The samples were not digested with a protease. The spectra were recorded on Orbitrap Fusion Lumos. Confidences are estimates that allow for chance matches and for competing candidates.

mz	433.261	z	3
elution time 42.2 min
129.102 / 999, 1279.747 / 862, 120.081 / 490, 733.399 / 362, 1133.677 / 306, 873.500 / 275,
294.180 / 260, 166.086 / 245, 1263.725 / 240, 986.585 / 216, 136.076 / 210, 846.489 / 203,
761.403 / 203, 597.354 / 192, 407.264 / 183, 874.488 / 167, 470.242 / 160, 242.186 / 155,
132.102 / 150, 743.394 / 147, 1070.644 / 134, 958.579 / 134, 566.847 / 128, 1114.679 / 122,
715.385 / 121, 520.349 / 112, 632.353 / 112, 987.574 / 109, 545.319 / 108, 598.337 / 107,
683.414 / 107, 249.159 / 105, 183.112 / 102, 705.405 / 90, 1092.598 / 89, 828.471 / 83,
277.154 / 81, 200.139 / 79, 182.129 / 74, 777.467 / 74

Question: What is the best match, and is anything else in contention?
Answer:
#1 QVKMKYIIKF 99%

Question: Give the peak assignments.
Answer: 120.081 = imm(F), 136.076 = imm(Y), 166.086 = y1, 200.139 = a2, 242.186 = int IK, 277.154 = y2-NH3, 294.180 = y2, 407.264 = y3, 470.242 = b4-NH3, 520.349 = y4, 566.847 = b9^2, 597.354 = b5-H2O, 598.337 = b5-NH3, 683.414 = y5, 761.403 = b6-NH3, 873.500 = b7-H2O, 874.488 = b7-NH3, 986.585 = b8-H2O, 987.574 = b8-NH3, 1070.644 = y8, 1114.679 = b9-H2O

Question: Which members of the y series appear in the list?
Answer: y1, y2, y3, y4, y5 and y8.

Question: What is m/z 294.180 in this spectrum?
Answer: Ion: y2. m/z: 294.180. Corresponds to the last 2 residues (KF), charge 1+.

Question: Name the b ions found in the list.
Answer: b9.

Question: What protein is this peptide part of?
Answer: Protein mono-ADP-ribosyltransferase PARP4 (PARP4, Q9UKK3), residues 555 to 564.